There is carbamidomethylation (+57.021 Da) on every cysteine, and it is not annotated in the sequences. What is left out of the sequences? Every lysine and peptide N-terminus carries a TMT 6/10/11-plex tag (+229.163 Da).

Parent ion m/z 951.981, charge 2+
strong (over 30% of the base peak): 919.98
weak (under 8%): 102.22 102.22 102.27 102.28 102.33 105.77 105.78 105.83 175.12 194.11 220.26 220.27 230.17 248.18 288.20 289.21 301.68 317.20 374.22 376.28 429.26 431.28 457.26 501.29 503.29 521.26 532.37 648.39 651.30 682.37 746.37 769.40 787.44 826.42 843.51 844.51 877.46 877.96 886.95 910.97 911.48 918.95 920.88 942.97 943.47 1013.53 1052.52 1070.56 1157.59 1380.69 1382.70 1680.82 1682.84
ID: SGM(+15.99)PQSGPENAVSQLR
How sure: very high
PTMs: oxidation on M3
Formula: C75[13C]4H132N23[15N]O28S
Share of listed intensity explained: 71%
Protein match: Uncharacterized protein (DQK91_05070, A0A6P1ZL32)
Location: 40-55
Cleavage: one end was not made by the enzyme
Order taken from the database: P4-Q5, P8-E9, N10-V12, S13-Q14
Labelled peaks:
  175.12 y1+
  230.17 whole tag
  288.20 y2+
  289.21 a1+
  317.20 b1+
  374.22 b2+
  457.26 b3-CH4SO+
  503.29 y4+
  521.26 b3+
  682.37 b5-CH4SO+
  746.37 b5+
  769.40 b6-CH4SO+
  787.44 y7+
  826.42 b7-CH4SO+
  919.98 parent-CH4SO++
  942.97 parent-H2O++
  943.47 parent-NH3++
  1013.53 y9+
  1052.52 b9-CH4SO+
  1070.56 y10+
  1157.59 y11+
  1382.70 y13+

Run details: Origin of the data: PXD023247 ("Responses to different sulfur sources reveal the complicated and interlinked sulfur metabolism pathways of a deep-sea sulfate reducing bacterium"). The biological material was derived from Oceanidesulfovibrio marinus. Recorded for this sample: run type: fraction series; strain: CS1; material: cells. Proteins were proteolysed with trypsin. Note that the data were acquired on Q Exactive Plus with HCD fragmentation.